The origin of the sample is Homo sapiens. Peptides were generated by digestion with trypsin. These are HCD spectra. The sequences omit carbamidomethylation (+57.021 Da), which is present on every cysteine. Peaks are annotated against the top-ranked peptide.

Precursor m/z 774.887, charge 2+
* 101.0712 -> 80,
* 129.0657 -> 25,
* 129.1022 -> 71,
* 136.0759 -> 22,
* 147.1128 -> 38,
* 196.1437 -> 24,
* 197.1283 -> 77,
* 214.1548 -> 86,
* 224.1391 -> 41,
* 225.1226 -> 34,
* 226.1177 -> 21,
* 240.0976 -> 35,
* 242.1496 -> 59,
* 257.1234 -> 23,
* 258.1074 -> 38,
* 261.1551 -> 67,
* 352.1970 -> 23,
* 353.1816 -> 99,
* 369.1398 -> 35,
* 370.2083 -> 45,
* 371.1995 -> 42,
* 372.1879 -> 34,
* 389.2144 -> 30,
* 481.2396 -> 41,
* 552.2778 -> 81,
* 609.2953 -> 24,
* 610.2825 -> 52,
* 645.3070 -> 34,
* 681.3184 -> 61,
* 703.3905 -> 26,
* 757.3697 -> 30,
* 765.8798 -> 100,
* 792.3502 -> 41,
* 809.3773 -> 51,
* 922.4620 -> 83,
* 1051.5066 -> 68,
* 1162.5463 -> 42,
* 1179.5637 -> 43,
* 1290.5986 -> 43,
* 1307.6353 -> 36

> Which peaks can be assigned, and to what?
y(1) (147.11); y(2) (261.16); y(3) (389.21); y(4) (552.28); y(5) (681.32); y(6) (809.38); y(7) (922.46); y(8) (1051.51); y(9) (1179.56); b(2) (242.15); b(3) (370.21); y(1)-H2O (129.10); y(3)-NH3 (372.19); y(6)-NH3 (792.35); y(9)-NH3 (1162.55); y(10)-NH3 (1290.60); y(10)-H2O²⁺ (645.31); b(2)-H2O (224.14); b(2)-NH3 (225.12); b(3)-H2O (352.20); b(3)-NH3 (353.18); b(4)-NH3 (481.24); b(5)-H2O (609.30); b(5)-NH3 (610.28); a(1) (101.07); a(2) (214.15); parent-H2O²⁺ (765.88); int QE-H2O (240.10); int QQ (257.12); int QE (258.11); imm(Y) (136.08)

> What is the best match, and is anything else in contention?
QLQQELQEYQNK
Estimated confidence: very strong, 99%
Runners-up: -

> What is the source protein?
Intersectin-2 (ITSN2, Q9NZM3), residues 539 to 550.

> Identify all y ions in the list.
y1, y2, y3, y4, y5, y6, y7, y8 and y9.